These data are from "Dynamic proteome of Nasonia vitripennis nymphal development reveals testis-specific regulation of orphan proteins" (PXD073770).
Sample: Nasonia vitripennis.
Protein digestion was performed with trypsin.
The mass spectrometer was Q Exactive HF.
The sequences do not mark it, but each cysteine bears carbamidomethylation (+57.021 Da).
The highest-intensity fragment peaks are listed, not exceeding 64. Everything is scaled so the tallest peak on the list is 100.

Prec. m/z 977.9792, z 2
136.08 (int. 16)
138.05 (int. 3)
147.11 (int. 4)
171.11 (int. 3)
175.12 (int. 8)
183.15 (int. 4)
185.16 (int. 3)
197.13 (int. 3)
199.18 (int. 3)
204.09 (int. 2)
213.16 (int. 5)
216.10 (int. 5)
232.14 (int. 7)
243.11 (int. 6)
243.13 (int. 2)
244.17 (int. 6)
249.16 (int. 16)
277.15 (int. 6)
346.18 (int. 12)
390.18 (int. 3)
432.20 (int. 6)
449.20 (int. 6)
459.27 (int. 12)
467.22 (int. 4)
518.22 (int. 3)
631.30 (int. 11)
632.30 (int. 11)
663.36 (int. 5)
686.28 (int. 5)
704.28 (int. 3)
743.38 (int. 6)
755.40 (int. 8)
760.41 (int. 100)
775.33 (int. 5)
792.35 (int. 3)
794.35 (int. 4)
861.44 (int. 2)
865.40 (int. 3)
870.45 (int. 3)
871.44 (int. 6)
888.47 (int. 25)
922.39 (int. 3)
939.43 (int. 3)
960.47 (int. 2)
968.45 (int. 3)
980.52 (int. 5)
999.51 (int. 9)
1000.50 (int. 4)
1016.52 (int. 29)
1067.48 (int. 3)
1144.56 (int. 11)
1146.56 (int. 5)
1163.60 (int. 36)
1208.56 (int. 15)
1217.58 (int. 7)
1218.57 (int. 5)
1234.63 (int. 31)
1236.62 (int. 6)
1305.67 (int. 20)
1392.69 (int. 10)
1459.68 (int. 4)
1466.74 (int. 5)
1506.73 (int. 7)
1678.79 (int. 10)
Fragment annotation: 136.08 -> imm Y | 171.11 -> int(LG) | 175.12 -> y1 | 232.14 -> y2 | 249.16 -> a2 | 277.15 -> b2 | 346.18 -> y3 | 449.20 -> b4 | 459.27 -> y4 | 663.36 -> y6 | 704.28 -> b7-NH3 | 743.38 -> y7-NH3 | 760.41 -> y7 | 775.33 -> b8-NH3 | 792.35 -> b8 | 871.44 -> y8-NH3 | 888.47 -> y8 | 922.39 -> b9-NH3 | 939.43 -> b9 | 999.51 -> y9-NH3 | 1016.52 -> y9 | 1067.48 -> b10 | 1146.56 -> y10-NH3 | 1163.60 -> y10 | 1234.63 -> y11 | 1305.67 -> y12 | 1392.69 -> y13 | 1506.73 -> y14 | 1678.79 -> y16
Candidates:
1. YLGDNSAAFQQPGFLNGR (confidence 0.90)
Formula: C87H127N25O27
Theoretical neutral mass: 1953.9333 Da
Matched intensity: 70%
Precursor neutral mass: 1953.944 Da